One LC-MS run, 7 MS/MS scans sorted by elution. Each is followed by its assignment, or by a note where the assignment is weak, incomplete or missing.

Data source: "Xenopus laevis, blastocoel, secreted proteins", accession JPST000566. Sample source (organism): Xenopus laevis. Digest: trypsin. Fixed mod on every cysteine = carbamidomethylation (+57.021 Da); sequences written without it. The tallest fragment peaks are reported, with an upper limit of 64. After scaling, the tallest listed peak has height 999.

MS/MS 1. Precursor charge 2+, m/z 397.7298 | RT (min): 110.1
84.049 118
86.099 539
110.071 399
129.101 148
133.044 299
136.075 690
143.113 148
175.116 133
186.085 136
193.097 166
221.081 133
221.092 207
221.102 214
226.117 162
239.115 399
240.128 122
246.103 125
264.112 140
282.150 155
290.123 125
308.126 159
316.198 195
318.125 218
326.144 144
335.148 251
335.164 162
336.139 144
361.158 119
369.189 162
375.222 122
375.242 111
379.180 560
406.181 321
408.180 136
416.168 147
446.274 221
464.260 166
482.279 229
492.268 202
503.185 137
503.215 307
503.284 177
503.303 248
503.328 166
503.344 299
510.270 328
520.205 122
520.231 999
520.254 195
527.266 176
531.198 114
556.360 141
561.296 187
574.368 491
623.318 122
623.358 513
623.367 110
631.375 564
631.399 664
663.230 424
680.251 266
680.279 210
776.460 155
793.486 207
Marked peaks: 503.328 y4, 574.368 y5, 631.399 y6, 316.198 y6(2+), 221.092 b2, 129.101 y1-18, 556.360 y5-18, 361.158 b4-18, 193.097 a2, 86.099 Imm-L/I, 136.075 Imm-Y
Best candidate: YGASLRK
Chance of being right: 65%

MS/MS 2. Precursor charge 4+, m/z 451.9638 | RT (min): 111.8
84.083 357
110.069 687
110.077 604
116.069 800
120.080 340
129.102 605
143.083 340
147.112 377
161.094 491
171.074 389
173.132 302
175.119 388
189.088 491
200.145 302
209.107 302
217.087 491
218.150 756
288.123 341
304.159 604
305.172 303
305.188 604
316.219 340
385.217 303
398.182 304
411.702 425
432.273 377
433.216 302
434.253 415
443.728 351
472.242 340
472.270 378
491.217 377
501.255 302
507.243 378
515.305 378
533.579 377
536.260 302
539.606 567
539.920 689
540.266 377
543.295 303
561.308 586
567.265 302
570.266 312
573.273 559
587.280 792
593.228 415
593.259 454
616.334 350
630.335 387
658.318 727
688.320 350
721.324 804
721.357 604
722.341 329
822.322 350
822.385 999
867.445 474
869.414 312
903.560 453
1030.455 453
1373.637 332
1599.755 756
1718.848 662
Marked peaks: 147.112 y1, 432.273 y3, 561.308 y4, 721.324 y5, 822.385 y6, 411.702 y6(2+), 1030.455 y8, 573.273 y9(2+), 472.242 y11(3+), 501.255 y12(3+), 539.606 y13(3+), 189.088 b2, 1373.637 b12, 129.102 y1-18, 543.295 y4-18, 507.243 y8-17(2+), 1599.755 y13-17, 171.074 b2-18, 161.094 a2, 84.083 Imm-K-17, 110.069 Imm-H
Best candidate: STDSIRDAHTCEERK
Chance of being right: 95%
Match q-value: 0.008 | Order not shown by the fragments: S1-T2, I5-R6, A8-H9, E13-R14

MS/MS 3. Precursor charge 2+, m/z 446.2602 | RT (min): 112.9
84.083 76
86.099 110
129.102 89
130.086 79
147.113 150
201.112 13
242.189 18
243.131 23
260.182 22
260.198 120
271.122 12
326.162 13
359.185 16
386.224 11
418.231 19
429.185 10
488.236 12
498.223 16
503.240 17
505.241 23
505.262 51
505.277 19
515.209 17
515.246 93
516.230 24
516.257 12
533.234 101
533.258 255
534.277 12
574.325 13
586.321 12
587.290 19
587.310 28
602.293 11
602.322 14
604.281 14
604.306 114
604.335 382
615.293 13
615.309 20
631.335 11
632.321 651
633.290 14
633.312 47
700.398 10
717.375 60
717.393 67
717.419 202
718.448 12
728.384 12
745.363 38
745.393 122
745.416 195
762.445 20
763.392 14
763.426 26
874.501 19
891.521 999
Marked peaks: 147.113 y1, 260.198 y2, 359.185 b3, 533.258 b5, 632.321 b6, 745.393 b7, 129.102 y1-18, 130.086 y1-17, 242.189 y2-18, 717.393 y7-18, 271.122 b2-17, 429.185 b4-17, 515.246 b5-18, 516.230 b5-17, 615.293 b6-17, 728.384 b7-17, 505.262 a5, 717.419 a7, 891.521 prec, 84.083 Imm-K-17, 86.099 Imm-L/I, 516.257 b5-18 13C
Best candidate: RMASSVLK
Chance of being right: 80%

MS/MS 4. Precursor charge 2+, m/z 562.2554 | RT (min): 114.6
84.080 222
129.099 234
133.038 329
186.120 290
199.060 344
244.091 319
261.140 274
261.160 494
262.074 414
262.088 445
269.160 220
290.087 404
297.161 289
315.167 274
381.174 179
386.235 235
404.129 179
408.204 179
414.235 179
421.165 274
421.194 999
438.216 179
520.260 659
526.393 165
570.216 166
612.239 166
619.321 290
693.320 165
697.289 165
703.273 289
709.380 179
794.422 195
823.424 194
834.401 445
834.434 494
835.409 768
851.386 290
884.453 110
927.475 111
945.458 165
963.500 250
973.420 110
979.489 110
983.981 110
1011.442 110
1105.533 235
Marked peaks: 261.160 y3, 421.194 y4, 520.260 y5, 619.321 y6, 834.401 y9, 963.500 y10, 290.087 b2, 404.129 b4, 945.458 y10-18, 262.088 a2, 315.167 GGTV internal, 84.080 Imm-K-17
Best candidate: CEGGTVVCGGK
Chance of being right: 90%
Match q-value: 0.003 | Order not shown by the fragments: G9-K11

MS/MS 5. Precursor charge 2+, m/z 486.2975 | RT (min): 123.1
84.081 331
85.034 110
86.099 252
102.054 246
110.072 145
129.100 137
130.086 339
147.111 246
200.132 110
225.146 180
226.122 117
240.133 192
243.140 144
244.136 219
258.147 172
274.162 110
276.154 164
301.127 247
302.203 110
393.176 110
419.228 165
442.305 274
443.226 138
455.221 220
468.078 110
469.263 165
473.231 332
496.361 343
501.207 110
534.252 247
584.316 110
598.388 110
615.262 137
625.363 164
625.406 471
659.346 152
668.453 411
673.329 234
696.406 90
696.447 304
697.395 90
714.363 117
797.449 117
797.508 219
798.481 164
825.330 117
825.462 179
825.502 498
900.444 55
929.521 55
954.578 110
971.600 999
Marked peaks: 147.111 y1, 276.154 y2, 496.361 b4, 625.406 b5, 696.447 b6, 825.502 b7, 129.100 y1-18, 130.086 y1-17, 258.147 y2-18, 797.449 y7-18, 798.481 y7-17, 668.453 a6, 971.600 prec, 84.081 Imm-K-17, 86.099 Imm-L/I, 102.054 Imm-E
Best candidate: RIILEAEK
Chance of being right: 80%

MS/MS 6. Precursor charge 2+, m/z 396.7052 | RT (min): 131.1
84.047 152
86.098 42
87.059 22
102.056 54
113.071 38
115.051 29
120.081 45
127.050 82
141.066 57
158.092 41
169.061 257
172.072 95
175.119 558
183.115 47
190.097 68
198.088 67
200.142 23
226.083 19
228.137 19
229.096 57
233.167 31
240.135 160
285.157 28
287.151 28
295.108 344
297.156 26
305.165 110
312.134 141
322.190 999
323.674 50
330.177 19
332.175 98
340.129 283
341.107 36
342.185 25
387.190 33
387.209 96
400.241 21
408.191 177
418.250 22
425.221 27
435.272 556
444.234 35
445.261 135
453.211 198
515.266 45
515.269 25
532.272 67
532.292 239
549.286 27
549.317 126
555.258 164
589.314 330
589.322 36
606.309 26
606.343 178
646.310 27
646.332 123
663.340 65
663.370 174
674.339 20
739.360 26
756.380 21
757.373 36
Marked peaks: 175.119 y1, 322.190 y2, 435.272 y3, 549.317 y4, 606.343 y5, 663.370 y6, 332.175 y6(2+), 158.092 y1-17, 305.165 y2-17, 418.250 y3-17, 532.292 y4-17, 589.314 y5-17, 646.332 y6-17, 323.674 y6-17(2+), 169.061 b2-18, 226.083 b3-18, 340.129 b4-18, 341.107 b4-17, 453.211 b5-18, 102.056 a1, 115.051 GG internal, 172.072 GN internal, 200.142 NL-28 internal, 228.137 NL internal, 229.096 GGN internal, 285.157 GNL internal, 342.185 GGNL internal, 84.047 Imm-E-18, 86.098 Imm-L/I, 87.059 Imm-N, 120.081 Imm-F
Best candidate: EGGNLFR
Chance of being right: 98%
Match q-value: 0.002 | Order not shown by the fragments: none

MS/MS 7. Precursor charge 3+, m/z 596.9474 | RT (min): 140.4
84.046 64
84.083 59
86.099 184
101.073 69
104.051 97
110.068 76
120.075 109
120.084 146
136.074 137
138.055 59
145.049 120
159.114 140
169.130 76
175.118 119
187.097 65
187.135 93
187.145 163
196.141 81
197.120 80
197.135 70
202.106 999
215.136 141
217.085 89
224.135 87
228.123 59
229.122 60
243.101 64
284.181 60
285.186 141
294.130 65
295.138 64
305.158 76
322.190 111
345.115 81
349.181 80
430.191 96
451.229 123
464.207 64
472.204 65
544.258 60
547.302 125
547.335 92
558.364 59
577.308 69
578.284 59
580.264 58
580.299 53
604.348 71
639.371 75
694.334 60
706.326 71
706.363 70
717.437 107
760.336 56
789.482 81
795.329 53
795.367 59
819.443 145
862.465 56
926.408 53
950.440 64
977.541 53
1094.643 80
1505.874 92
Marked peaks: nothing assigned
Best candidate: no confident match